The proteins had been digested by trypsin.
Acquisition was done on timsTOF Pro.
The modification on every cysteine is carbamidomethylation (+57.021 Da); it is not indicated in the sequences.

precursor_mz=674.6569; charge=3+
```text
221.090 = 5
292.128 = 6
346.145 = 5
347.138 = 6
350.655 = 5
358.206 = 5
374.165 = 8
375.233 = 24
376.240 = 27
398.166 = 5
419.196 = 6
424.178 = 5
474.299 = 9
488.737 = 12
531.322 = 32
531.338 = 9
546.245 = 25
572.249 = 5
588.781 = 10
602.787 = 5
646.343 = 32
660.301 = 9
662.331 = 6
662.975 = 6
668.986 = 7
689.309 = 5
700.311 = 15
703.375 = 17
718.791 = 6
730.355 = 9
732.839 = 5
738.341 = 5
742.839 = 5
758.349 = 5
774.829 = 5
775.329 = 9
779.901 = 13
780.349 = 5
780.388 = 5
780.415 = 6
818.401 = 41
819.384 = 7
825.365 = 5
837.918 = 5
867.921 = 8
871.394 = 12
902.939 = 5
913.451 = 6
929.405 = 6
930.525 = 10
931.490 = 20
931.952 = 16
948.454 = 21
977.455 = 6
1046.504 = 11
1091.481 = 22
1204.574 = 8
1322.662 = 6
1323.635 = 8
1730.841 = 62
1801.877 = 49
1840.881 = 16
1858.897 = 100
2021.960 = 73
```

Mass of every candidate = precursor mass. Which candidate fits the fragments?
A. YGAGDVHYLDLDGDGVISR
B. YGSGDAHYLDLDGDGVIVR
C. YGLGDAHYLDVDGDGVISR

A, namely YGAGDVHYLDLDGDGVISR. Counting the matched b and y ions gives 25 for A, 4 for B and 13 for C.

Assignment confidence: 99%
Peak identities:
221.090 → b2
292.128 → b3
350.655 → b7^2
358.206 → y3-NH3
375.233 → y3
474.299 → y4
488.737 → b9^2
531.322 → y5
546.245 → b10^2
602.787 → b11^2
646.343 → y6
660.301 → b12^2
668.986 → precursor-NH3^3
700.311 → b7
703.375 → y7
730.355 → y13^2
774.829 → b15^2
775.329 → b15^2 iso1
779.901 → y14^2
818.401 → y8
931.490 → y9
1046.504 → y10
1091.481 → b10
1204.574 → b11
1322.662 → y12
1730.841 → y16
1801.877 → y17
1840.881 → y18-H2O
1858.897 → y18
2021.960 → precursor